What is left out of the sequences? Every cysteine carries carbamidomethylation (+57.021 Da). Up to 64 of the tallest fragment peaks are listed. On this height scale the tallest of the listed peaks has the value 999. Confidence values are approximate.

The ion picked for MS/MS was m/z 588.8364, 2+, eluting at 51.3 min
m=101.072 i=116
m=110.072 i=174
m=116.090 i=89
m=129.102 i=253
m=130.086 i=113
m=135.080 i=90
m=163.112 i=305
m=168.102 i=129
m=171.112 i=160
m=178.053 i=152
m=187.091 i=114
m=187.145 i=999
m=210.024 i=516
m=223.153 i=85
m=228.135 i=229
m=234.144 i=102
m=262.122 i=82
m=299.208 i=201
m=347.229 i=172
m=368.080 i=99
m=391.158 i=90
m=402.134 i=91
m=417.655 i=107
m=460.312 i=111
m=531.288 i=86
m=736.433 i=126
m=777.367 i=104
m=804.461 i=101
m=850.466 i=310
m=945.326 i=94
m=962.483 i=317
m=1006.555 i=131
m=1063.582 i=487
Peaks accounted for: 1063.58 [y10], 850.47 [y7], 129.10 [y1-18], 228.14 [b3], 347.23 [y3], 171.11 [b2], 1006.56 [y9], 130.09 [y1-17], 460.31 [y4], 234.14 [y2], 391.16 [int NFE]
Putative peptide: IGGVNFEILSK (0.99)
Calculated monoisotopic mass: 1175.6550 Da
Precursor mass error: +2.7 ppm
Bonds covered: 7 of 10
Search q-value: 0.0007
Measured neutral mass: 1175.658 Da

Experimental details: The digestion used trypsin. Acquisition details: instrument Q Exactive, fragmentation HCD.